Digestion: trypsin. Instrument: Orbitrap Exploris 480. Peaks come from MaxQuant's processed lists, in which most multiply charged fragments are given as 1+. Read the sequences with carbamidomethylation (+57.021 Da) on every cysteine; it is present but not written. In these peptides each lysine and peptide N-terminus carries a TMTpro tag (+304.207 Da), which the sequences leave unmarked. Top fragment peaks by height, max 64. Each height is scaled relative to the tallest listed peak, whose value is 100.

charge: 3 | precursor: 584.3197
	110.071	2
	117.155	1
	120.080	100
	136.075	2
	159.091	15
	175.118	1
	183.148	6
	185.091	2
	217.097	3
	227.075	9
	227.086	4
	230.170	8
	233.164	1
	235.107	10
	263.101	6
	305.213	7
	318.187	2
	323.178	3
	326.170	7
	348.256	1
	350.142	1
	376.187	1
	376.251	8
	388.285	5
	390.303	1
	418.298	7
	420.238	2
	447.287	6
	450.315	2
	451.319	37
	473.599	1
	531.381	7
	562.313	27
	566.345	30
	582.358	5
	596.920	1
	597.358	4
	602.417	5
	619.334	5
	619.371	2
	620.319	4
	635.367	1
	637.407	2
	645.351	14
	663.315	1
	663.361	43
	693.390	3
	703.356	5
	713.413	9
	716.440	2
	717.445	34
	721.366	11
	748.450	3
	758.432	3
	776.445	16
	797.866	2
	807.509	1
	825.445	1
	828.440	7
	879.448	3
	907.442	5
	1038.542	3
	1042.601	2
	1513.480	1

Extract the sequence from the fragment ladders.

Precursor neutral mass is 1749.937 Da (m/z 584.3197, charge state 3+).

y series, read from the C-terminus, starting from water plus a proton (19.018):
y1 451.319: +432.301 = K(+304.21)
y2 566.345: +115.026 = D
y3 713.413: +147.068 = F
y4 828.440: +115.027 = D
What remains between the final y ion and the whole peptide (MH+)? 922.50 = an unresolved gap

b-ion series, N-terminus onward, starting at 1.007 (a proton):
b1 376.251: +375.244 = A with the terminal +304.21
b2 447.287: +71.036 = A
b3 562.313: +115.026 = D
b4 663.361: +101.048 = T
b5 776.445: +113.084 = L/I
b7 1038.542: +262.097 = tentatively D + F, or M + M, order unknown
Difference between MH+ less water and the last b ion: 694.39 = an unresolved gap

Joining the ladders at b 776.445 and y 828.440: 147.07 = F

Assigned peptide AADTLFDFDK, theoretical mass 1749.943 Da. Note that the steps do not separate L from I.

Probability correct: 0.99
Fragment assignments: 120.080 -> immonium F, 235.107 -> FD-28 internal, 263.101 -> FD internal, 305.213 -> cleaved tag, 348.256 -> a1, 376.187 -> LFD internal, 376.251 -> b1, 447.287 -> b2, 451.319 -> y1, 562.313 -> b3, 566.345 -> y2, 635.367 -> a4, 645.351 -> b4-18, 663.361 -> b4, 713.413 -> y3, 748.450 -> a5, 758.432 -> b5-18, 776.445 -> b5, 828.440 -> y4, 1038.542 -> b7